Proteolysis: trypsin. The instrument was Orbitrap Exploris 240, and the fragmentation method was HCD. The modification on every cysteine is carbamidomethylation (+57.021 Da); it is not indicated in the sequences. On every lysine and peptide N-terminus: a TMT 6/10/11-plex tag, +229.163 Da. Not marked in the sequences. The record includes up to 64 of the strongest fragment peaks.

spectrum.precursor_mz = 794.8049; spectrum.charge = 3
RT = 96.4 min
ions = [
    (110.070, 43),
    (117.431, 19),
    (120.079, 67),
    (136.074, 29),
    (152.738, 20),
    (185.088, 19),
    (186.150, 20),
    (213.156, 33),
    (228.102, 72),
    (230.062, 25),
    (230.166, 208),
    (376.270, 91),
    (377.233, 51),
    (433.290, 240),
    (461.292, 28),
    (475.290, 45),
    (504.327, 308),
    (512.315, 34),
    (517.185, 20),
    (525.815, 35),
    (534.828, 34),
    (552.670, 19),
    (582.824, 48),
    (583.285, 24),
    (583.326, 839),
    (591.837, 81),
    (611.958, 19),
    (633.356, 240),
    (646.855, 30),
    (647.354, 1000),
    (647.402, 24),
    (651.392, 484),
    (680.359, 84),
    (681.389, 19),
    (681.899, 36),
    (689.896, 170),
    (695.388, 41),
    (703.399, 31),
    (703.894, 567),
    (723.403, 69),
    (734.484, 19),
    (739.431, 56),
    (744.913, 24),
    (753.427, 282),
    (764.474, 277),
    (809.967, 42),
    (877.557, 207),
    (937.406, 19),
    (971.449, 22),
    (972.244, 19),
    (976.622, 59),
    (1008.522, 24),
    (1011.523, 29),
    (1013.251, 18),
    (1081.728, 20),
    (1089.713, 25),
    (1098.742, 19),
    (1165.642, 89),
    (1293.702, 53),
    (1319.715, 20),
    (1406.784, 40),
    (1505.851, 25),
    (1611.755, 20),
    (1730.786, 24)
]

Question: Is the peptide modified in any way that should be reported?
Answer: Nope.

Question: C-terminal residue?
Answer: Lysine (K).

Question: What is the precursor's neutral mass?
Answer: 2381.393 Da. Working: subtract the proton mass 1.00728 from the m/z, then multiply by 3.

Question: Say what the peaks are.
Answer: 376.270 y1+ +K, 433.290 y2+ +G, 504.327 y3+ +A, 651.392 y4+ +F, 764.474 y5+ +I, 877.557 y6+ +L, 976.622 y7+ +V, 1089.713 y8+ +L, 377.233 b1+ +F, 734.484 b2+ +K, 475.290 b4++ +SQ, 525.815 b5++ +T, 1165.642 b6+ +D, 583.326 b6++, 1293.702 b7+ +Q, 647.354 b7++, 1406.784 b8+ +L, 703.894 b8++, 1505.851 b9+ +V, 753.427 b9++, 809.967 b10++ +L, 695.388 b8-NH3++, 744.913 b9-NH3++, 213.156 int(LV), 120.079 F immonium, 230.166 cleaved tag

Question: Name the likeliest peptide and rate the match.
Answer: FKSQTDQLVLIFAGK (prob. 0.99)

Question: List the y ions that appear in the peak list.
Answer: y1, y2, y3, y4, y5, y6, y7 and y8.

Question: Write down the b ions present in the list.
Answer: b1, b2, b4, b5, b6, b7, b8, b9 and b10.

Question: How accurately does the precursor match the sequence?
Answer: Since the calculated m/z is 794.8170, the error works out to -15.2 ppm.

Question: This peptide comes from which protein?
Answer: Ubiquilin-2 (Ubqln2, Q9QZM0), residues 65 to 79.